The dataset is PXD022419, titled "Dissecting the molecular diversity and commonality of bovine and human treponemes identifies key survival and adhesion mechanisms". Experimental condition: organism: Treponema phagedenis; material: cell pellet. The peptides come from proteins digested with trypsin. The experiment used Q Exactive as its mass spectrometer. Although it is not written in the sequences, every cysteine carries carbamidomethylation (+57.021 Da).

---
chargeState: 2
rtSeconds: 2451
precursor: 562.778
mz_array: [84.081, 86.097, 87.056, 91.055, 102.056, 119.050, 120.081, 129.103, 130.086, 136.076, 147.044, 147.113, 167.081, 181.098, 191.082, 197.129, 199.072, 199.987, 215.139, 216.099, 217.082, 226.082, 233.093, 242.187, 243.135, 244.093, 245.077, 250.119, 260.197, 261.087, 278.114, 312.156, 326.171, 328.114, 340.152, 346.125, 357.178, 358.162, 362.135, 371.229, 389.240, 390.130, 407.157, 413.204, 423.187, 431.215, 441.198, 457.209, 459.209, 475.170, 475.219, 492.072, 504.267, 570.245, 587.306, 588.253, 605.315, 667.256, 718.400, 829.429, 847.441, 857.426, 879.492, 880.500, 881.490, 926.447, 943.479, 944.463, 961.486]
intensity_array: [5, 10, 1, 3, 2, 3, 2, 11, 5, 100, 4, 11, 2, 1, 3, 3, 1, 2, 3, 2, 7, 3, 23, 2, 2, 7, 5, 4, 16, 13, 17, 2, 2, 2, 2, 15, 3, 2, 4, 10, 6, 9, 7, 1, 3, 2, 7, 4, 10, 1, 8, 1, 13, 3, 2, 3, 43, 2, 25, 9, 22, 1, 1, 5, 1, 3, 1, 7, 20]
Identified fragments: y1 at 147.113 | y2 at 260.197 | y3 at 389.240 | y4 at 504.267 | y5 at 605.315 | y6 at 718.400 | y7 at 847.441 | y8 at 961.486 | b2 at 278.114 | b3 at 407.157 | y1-H2O at 129.103 | y1-NH3 at 130.086 | y2-H2O at 242.187 | y3-H2O at 371.229 | y5-H2O at 587.306 | y7-H2O at 829.429 | y8-H2O at 943.479 | y8-NH3 at 944.463 | b2-NH3 at 261.087 | b3-NH3 at 390.130 | a2 at 250.119 | internal LT-H2O at 197.129 | internal TD-H2O at 199.072 | internal LT at 215.139 | internal NE-CO at 216.099 | internal TD at 217.082 | internal NE-H2O at 226.082 | internal EL at 243.135 | internal NE at 244.093 | internal DE at 245.077 | internal TDE-H2O at 328.114 | internal DEL-H2O at 340.152 | internal TDE at 346.125 | internal NEL at 357.178 | internal DEL at 358.162 | internal ELTD at 459.209 | immonium K-NH3 at 84.081 | immonium L/I at 86.097 | immonium N at 87.056 | immonium E at 102.056 | immonium Y at 136.076
Possible peptides:
  YNELTDELK [99%]
Formula: C49H77N11O19 | Calculated monoisotopic mass: 1123.5397 Da | Cleavages seen: 8 of 8 | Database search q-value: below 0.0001 | Protein: Chaperone protein DnaK (dnaK, A0A0B7GVT9) | Location: 77-85 | Residues the ladder does not order: none